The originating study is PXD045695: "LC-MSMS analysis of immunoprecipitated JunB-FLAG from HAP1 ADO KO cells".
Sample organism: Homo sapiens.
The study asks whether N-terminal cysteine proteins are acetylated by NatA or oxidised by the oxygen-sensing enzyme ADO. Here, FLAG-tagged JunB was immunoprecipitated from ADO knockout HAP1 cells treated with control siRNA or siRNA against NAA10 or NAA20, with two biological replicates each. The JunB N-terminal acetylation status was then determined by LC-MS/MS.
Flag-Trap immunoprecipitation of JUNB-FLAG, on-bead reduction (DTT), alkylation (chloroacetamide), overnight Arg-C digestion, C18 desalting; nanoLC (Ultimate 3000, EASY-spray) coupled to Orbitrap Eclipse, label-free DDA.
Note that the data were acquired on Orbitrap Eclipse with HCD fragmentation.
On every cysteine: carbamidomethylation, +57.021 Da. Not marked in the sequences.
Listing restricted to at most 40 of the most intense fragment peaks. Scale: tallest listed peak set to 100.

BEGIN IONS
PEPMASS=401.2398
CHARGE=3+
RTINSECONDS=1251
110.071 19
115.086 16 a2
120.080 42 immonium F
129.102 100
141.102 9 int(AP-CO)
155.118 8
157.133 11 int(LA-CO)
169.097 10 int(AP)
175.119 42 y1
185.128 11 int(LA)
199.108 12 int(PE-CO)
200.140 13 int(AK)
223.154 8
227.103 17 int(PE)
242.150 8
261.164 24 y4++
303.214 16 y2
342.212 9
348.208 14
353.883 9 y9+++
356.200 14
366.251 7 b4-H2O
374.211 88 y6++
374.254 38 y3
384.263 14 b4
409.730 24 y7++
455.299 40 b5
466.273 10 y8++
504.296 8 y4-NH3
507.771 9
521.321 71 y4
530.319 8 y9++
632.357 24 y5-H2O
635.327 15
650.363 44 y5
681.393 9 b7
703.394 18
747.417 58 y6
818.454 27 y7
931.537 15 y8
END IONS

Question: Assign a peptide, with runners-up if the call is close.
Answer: AAKLAPEFAKR
Confidence: 99%